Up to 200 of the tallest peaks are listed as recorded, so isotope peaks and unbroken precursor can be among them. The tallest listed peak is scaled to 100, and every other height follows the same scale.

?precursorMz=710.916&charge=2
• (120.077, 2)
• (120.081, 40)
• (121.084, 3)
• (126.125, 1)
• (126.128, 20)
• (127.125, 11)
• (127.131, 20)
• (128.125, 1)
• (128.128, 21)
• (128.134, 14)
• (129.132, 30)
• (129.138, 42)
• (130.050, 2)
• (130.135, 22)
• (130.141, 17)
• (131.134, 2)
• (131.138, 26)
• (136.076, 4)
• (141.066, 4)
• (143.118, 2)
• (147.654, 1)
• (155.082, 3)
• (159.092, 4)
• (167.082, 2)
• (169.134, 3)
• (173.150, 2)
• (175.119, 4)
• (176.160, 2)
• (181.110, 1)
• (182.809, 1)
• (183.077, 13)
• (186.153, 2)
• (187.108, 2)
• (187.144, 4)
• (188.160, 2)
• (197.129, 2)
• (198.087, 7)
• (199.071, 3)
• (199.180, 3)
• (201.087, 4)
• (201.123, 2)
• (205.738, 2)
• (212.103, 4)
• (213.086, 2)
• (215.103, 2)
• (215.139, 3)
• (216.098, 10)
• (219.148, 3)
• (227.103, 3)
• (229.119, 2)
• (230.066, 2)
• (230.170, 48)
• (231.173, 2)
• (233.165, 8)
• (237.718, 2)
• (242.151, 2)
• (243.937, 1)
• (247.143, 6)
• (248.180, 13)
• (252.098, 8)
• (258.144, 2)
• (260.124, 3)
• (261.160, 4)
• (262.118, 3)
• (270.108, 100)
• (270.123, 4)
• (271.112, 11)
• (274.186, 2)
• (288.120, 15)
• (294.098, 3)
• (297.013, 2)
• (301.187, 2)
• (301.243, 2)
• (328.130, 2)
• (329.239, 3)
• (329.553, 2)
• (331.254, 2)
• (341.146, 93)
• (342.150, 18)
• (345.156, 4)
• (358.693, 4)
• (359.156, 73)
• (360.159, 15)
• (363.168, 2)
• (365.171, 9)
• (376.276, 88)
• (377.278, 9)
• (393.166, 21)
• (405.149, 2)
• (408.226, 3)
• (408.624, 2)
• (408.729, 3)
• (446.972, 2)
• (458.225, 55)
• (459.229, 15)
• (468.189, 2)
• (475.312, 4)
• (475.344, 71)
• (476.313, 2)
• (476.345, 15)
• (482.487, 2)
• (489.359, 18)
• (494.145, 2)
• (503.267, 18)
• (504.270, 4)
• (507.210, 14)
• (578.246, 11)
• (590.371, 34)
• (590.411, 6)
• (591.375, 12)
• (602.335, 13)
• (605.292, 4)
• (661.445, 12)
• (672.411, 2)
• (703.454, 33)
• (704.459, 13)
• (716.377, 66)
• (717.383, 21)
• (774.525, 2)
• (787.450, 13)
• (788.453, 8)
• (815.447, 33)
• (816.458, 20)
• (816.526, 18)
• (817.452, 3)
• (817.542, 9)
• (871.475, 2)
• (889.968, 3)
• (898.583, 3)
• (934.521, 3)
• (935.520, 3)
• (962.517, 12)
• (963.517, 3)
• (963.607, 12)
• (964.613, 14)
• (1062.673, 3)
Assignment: [Acetyl]-SASAVFILDVK[TMT6plex], probability 99%
Molecular formula: C63[13C]4H110N13[15N]O19 | Matched intensity: 67% | Bonds covered: 9 of 10 | Protein match: AP-1 complex subunit mu-2 (AP1M2, Q9Y6Q5) | Observed mass: 1419.817 Da | Stretches of unproven order: S1-A2
Annotated peaks: 270.11 = b3-H2O, 341.15 = b4-H2O, 376.28 = y1, 359.16 = b4, 475.34 = y2, 458.23 = b5, 230.17 = tag ion, 129.14 = reporter ion, 120.08 = immonium F, 590.37 = y3, 703.45 = y4, 129.13 = reporter ion, 131.14 = reporter ion, 130.14 = reporter ion, 128.13 = reporter ion, 127.13 = reporter ion, 126.13 = reporter ion, 342.15 = b4-H2O isotope, 130.14 = reporter ion, 459.23 = b5 isotope, 288.12 = b3, 476.35 = y2 isotope, 360.16 = b4 isotope, 128.13 = reporter ion, 964.61 = y6 isotope, 704.46 = y4 isotope, 183.08 = b2-H2O, 963.61 = y6, 591.38 = y3 isotope, 271.11 = b3-H2O isotope, 127.13 = reporter ion, 377.28 = y1 isotope, 233.17 = int FI-CO, 247.14 = int VF, 605.29 = b6, 201.09 = b2, 261.16 = int FI, 219.15 = int VF-CO, 121.08 = immonium F isotope, 1062.67 = y7, 260.12 = a3, 201.12 = int LD-CO, 187.11 = int DV-CO, 229.12 = int LD, 215.10 = int DV, 258.14 = int SAV, 131.13 = reporter ion, 231.17 = tag ion isotope, 128.13 = reporter ion, 126.13 = reporter ion

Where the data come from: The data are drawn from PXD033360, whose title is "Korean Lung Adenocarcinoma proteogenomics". The sample was prepared from Homo sapiens. Sample conditions: material: lung tissue; clinical group: never-smoker lung adenocarcinoma without EGFR or ALK alteration; extract: tryptic peptides, high-pH reversed-phase fraction, global proteome; fraction: 21. Proteins were proteolysed with trypsin. Measured on Q Exactive (HCD).